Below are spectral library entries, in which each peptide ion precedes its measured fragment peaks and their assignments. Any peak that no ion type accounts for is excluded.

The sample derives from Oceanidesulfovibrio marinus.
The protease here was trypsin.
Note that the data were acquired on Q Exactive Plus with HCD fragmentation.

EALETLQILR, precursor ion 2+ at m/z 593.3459
101.071   660 [imm(Q)]
102.055   2470 [a1+]
173.092   5352 [a2+]
175.119   5107 [y1+]
183.076   2783 [b2-H2O+]
201.087   7881 [b2+]
288.203   2800 [y2+]
296.160   2057 [b3-H2O+]
314.170   1158 [b3+]
326.170   1195 [internal LET-H2O]
343.197   708 [internal TLQ]
344.180   834 [internal LET]
401.286   2546 [y3+]
512.318   785 [y4-NH3+]
526.251   778 [b5-H2O+]
529.345   4956 [y4+]
642.429   4770 [y5+]
743.477   10000 [y6+]
854.510   1959 [y7-H2O+]
872.520   7082 [y7+]
985.604   2498 [y8+]
How sure: 0.99

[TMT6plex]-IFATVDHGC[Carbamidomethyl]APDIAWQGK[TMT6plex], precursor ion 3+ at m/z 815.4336
110.071   4644 [imm(H)]
159.091   1096 [imm(W)]
213.087   1272 [internal PD]
230.170   4034 [whole tag]
315.258   772 [a1+]
326.169   1236 [internal PDI]
343.253   2066 [b1+]
376.275   3009 [y1+]
397.208   1018 [internal APDI]
433.296   7460 [y2+]
507.284   2902 [b7++]
535.795   4241 [b8++]
561.355   6702 [b3+]
572.323   1379 [y8++]
615.810   10000 [b9++]
651.328   8265 [b10++]
662.405   1277 [b4+]
747.434   6970 [y4+]
757.368   7921 [b12++]
761.474   989 [b5+]
784.896   931 [y12++]
809.434   795 [precursor-H2O+++]
809.753   697 [precursor-NH3+++]
818.471   6056 [y5+]
849.428   3573 [b14++]
876.501   5528 [b6+]
931.554   2137 [y6+]
1013.558   915 [b7+]
1046.585   812 [y7+]
1143.635   8458 [y8+]
1214.671   1226 [y9+]
1230.609   688 [b9+]
1301.655   681 [b10+]
1431.727   835 [y11+]
How sure: 0.99